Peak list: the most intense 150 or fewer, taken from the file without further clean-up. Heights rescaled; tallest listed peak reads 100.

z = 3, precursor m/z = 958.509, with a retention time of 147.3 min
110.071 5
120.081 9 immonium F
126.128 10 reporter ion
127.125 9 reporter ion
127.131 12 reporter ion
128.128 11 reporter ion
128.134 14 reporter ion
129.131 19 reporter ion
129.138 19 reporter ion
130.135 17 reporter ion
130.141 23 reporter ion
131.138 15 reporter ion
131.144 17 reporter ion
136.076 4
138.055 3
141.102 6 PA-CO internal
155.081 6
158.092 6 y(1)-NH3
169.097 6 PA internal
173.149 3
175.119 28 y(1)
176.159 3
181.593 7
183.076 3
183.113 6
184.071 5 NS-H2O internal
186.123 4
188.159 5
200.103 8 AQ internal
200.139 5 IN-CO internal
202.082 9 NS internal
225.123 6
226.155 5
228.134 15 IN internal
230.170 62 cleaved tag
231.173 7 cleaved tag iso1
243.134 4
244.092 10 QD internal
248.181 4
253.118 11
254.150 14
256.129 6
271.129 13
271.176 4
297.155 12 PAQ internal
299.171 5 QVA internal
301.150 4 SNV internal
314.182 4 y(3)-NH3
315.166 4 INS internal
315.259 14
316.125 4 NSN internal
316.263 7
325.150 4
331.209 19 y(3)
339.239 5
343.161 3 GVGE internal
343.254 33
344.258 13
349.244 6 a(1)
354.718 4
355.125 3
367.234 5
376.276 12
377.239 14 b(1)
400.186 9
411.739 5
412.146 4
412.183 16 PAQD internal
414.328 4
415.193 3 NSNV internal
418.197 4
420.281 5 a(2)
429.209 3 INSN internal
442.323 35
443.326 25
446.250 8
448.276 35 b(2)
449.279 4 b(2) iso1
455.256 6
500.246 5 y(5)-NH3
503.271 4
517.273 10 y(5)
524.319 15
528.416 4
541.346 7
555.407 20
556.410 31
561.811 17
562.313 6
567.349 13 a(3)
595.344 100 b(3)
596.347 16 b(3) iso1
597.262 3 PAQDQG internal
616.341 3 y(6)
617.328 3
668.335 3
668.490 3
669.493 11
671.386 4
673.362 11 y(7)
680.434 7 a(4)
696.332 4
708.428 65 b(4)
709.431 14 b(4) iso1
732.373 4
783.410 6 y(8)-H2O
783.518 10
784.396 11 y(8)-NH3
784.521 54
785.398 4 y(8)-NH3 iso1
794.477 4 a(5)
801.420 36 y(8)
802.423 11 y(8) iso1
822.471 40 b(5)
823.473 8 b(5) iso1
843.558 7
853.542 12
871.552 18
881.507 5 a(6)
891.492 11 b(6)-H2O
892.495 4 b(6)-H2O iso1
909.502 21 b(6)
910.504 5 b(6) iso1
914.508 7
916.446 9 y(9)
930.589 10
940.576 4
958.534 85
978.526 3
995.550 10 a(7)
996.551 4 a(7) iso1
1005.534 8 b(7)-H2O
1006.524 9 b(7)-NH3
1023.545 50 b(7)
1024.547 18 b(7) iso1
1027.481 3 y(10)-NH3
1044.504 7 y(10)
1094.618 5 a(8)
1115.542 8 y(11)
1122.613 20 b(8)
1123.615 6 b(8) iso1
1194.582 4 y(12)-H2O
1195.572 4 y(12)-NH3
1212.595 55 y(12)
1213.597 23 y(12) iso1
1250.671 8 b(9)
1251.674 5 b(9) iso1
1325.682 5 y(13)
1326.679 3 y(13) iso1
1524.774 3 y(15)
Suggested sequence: [TMT6plex]-FAFINSNVQVAQLPAQDQGVGEGVR 99%
Modifications: a TMT 6/10/11-plex tag on the N-terminus | Share of listed intensity explained: 64% | Cleavages seen: 21 of 24 | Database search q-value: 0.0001 | Protein's organism: Sus scrofa | Neutral mass: 2872.505 Da | Order not shown by the fragments: A11-Q12, G21-E22, G23-V24

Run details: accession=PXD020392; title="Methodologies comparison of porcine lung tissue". In terms of species, the sample is from Sus scrofa domesticus. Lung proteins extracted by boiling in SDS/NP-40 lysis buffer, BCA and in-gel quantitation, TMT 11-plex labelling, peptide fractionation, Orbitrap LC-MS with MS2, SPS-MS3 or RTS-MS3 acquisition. Conditions of this sample: material: lung tissue; tmt mix: control and hydrogen sulfide inhalation lung samples; fraction: fraction 4. Proteolysis: trypsin. Setup: Orbitrap Fusion Lumos, HCD.